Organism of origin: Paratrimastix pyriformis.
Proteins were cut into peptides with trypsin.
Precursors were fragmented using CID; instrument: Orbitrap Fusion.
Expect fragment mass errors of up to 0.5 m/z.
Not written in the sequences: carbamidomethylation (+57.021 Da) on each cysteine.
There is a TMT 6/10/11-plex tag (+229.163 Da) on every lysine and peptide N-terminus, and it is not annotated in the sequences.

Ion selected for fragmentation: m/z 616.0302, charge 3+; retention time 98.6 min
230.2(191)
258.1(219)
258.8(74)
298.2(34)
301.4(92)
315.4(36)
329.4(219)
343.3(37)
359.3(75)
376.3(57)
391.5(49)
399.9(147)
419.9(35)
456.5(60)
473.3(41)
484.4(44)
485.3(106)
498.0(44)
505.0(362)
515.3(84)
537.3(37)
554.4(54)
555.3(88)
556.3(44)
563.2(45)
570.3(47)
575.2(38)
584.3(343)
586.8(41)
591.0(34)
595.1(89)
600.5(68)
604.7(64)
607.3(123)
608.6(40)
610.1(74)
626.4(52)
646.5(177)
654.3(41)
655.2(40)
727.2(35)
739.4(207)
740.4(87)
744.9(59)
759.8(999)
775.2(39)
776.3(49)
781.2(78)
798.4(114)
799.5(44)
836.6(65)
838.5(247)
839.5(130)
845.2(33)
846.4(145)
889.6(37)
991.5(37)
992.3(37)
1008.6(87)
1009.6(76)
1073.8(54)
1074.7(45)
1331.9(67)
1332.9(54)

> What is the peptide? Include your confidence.
VPEALVPLPADRPSR
Conf.: 0.99

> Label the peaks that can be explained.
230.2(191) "?"
258.1(219) "y4++"
258.8(74) "?"
298.2(34) "?"
301.4(92) "?"
315.4(36) "?"
329.4(219) "b1"
343.3(37) "?"
359.3(75) "y3"
376.3(57) "?"
391.5(49) "?"
399.9(147) "y7++"
419.9(35) "?"
456.5(60) "?"
473.3(41) "?"
484.4(44) "?"
485.3(106) "?"
498.0(44) "?"
505.0(362) "y9++"
515.3(84) "y4"
537.3(37) "b3-H2O"
554.4(54) "y10++"
555.3(88) "b3"
556.3(44) "?"
563.2(45) "?"
570.3(47) "?"
575.2(38) "?"
584.3(343) "?"
586.8(41) "?"
591.0(34) "?"
595.1(89) "?"
600.5(68) "?"
604.7(64) "?"
607.3(123) "?"
608.6(40) "?"
610.1(74) "?"
626.4(52) "b4"
646.5(177) "y12++"
654.3(41) "?"
655.2(40) "?"
727.2(35) "?"
739.4(207) "b5"
740.4(87) "b5 13C"
744.9(59) "?"
759.8(999) "y14++"
775.2(39) "?"
776.3(49) "?"
781.2(78) "?"
798.4(114) "y7"
799.5(44) "y7 13C"
836.6(65) "b14++"
838.5(247) "b6"
839.5(130) "b6 13C"
845.2(33) "?"
846.4(145) "?"
889.6(37) "?"
991.5(37) "y9-NH3"
992.3(37) "?"
1008.6(87) "y9"
1009.6(76) "?"
1073.8(54) "?"
1074.7(45) "?"
1331.9(67) "b11"
1332.9(54) "b11 13C"

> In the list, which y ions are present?
y3, y4, y7, y9, y10, y12 and y14.